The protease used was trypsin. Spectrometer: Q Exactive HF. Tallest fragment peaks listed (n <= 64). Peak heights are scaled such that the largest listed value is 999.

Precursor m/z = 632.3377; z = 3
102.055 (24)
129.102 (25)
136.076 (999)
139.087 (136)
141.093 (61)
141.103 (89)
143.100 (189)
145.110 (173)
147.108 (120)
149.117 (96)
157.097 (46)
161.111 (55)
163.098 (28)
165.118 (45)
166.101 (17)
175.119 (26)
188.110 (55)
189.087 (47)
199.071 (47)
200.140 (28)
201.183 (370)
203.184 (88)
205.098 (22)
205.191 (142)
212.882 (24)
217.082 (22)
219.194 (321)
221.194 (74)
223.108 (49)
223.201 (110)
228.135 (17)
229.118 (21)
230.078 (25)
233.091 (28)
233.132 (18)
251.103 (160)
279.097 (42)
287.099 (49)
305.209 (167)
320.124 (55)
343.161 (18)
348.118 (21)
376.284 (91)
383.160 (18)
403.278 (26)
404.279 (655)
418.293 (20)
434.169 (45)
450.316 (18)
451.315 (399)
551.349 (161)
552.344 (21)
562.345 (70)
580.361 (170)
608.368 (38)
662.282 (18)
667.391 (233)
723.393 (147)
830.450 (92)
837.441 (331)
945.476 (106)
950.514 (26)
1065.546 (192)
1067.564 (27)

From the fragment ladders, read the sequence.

The precursor m/z of 632.3377 at charge 3+ translates to a neutral mass of 1893.991 Da.

y ions in order from the C-terminus, measured from water plus a proton (19.018):
y1 451.315: +432.297 = K(+304.21)
y2 580.361: +129.046 = E
y3 667.391: +87.030 = S
y4 830.450: +163.059 = Y
y5 945.476: +115.026 = D
Mass difference, last y ion to MH+: 949.52 = an unresolved gap

Reading from the N-terminal end, the b series starts at a proton (1.007):
b1 404.279: +403.272 = V with the terminal +304.21
b2 551.349: +147.070 = F
b3 608.368: +57.019 = G
b4 723.393: +115.025 = D
b5 837.441: +114.048 = N
b6 950.514: +113.073 = L/I
b7 1065.546: +115.032 = D

The assignment is [iTRAQ8plex]-VFGDNIDYSEK[iTRAQ8plex], and calculation gives its mass as 1893.993 Da. The mass differences alone cannot distinguish L from I.

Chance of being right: 0.99
Ion assignments: imm(E) at 102.055, imm(Y) at 136.076, int. SE-CO at 189.087, int. SE-H2O at 199.071, int. NI-CO at 200.140, int. SE at 217.082, int. YS-CO at 223.108, int. NI at 228.135, int. ID at 229.118, int. DN at 230.078, int. YS-H2O at 233.091, int. YS at 251.103, int. DY at 279.097, int. GDN at 287.099, whole tag at 305.209, int. FGD at 320.124, int. DNI at 343.161, a1+ at 376.284, b1+ at 404.279, y1+ at 451.315, b2+ at 551.349, y2-H2O+ at 562.345, y2+ at 580.361, b3+ at 608.368, y3+ at 667.391, b4+ at 723.393, y4+ at 830.450, b5+ at 837.441, y5+ at 945.476, b6+ at 950.514, b7+ at 1065.546